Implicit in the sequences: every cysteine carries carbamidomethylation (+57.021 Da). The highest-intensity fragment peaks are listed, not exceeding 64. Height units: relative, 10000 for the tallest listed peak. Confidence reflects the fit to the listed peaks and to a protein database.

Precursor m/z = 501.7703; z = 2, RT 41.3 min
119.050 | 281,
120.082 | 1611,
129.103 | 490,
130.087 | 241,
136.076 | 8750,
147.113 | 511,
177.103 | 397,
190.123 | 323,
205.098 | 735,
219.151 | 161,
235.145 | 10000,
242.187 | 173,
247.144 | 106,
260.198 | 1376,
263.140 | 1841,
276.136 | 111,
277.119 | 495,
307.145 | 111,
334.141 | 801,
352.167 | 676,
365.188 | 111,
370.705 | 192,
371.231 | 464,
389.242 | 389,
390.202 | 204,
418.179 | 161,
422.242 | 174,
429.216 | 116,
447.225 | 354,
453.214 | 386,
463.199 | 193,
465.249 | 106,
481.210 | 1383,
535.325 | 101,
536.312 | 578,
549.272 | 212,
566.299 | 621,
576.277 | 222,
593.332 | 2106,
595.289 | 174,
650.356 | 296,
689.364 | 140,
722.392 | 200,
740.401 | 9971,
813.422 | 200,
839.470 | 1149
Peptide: YVFGFELK (confidence 99%)
Modifications: none
Matched intensity: 92%
Bond coverage: 7 of 7
Protein match: Melanoma-associated antigen F1 (MAGEF1, Q9HAY2)
Protein positions: 127-134
Measured neutral mass: 1001.526 Da
Stretches of unproven order: none
Annotation:
- 147.113: y1
- 260.198: y2
- 389.242: y3
- 536.312: y4
- 593.332: y5
- 740.401: y6
- 370.705: y6 2+
- 839.470: y7
- 263.140: b2
- 129.103: y1-H2O
- 130.087: y1-NH3
- 242.187: y2-H2O
- 371.231: y3-H2O
- 722.392: y6-H2O
- 235.145: a2
- 177.103: internal FG-CO
- 205.098: internal FG
- 219.151: internal VF-CO
- 247.144: internal VF
- 277.119: internal FE
- 334.141: internal GFE
- 352.167: internal FGF
- 390.202: internal FEL
- 447.225: internal GFEL
- 481.210: internal FGFE
- 120.082: immonium F
- 136.076: immonium Y

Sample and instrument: Material from Homo sapiens was analysed. Cleaved with trypsin. Note that fragmentation was by HCD.